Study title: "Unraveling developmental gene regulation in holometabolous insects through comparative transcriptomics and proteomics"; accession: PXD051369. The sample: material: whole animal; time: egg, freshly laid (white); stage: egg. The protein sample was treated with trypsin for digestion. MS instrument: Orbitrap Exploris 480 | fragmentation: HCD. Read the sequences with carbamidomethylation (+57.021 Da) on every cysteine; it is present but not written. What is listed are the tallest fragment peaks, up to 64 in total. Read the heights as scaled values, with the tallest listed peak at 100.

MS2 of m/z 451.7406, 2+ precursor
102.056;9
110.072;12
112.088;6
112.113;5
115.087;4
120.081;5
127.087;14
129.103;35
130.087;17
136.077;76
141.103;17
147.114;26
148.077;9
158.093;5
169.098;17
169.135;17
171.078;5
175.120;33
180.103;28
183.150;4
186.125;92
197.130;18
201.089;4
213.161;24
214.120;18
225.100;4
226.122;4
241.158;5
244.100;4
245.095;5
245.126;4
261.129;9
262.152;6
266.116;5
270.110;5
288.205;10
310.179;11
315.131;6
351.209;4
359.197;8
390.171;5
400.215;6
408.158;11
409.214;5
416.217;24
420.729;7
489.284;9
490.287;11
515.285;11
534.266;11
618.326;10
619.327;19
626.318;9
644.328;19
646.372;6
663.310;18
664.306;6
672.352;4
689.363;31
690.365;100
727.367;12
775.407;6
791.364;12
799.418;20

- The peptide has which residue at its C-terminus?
  Arginine, R.

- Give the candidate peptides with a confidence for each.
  {"NVAENISR": "almost certain, 99%"}

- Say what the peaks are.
  y1 +R 175.120
y2 +S 262.152
y4 +NI 489.284
y5 +E 618.326
y6 +A 689.363
b2 +NV 214.120
y1-17 158.093
y2-17 245.126
a2 186.125
internal AEN 315.131
E immonium 102.056
R-17 immonium 112.088

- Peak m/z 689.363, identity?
  m/z 689.363 represents y6, namely the last 6 residues (AENISR), charge 1+.

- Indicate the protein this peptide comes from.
  Alpha-1,4 glucan phosphorylase (100144545, B2CMB5), residues 270 to 277.